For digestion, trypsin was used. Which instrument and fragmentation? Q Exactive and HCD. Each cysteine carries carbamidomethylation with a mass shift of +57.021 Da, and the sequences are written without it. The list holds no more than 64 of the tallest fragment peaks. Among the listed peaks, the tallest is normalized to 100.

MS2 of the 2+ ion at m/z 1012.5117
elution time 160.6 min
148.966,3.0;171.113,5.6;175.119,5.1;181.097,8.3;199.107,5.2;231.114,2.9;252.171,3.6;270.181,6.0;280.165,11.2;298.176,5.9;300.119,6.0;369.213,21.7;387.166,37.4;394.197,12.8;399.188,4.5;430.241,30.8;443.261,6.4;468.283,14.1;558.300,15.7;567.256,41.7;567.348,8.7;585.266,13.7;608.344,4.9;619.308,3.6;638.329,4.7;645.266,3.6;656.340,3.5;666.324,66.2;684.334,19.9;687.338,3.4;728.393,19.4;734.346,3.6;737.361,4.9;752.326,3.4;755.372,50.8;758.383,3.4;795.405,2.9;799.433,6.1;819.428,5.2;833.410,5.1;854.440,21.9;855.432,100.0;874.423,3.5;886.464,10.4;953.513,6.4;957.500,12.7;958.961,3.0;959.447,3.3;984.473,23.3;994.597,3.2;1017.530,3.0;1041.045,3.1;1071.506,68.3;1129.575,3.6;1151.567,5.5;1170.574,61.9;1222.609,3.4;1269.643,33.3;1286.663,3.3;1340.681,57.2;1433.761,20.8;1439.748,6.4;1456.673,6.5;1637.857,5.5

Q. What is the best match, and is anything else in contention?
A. (-17.03)-QFQPTVAVVSEPAEQPASR, 99%

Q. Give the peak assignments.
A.
171.113: internal VA
175.119: y1
181.097: internal PT-H2O
199.107: internal PT
231.114: a2
270.181: internal VAV
280.165: internal PTV-H2O
298.176: internal PTV
369.213: internal PTVA
387.166: b3
430.241: y4
468.283: internal PTVAV
558.300: y5
567.256: b5-H2O
567.348: internal PTVAVV
585.266: b5
656.340: a6
666.324: b6-H2O
684.334: b6
687.338: y6
737.361: b7-H2O
755.372: b7
758.383: y7
819.428: y16²⁺
854.440: b8
855.432: y8
953.513: b9
984.473: y9
1071.506: y10
1151.567: b11-H2O
1170.574: y11
1269.643: y12
1340.681: y13
1439.748: y14
1637.857: y16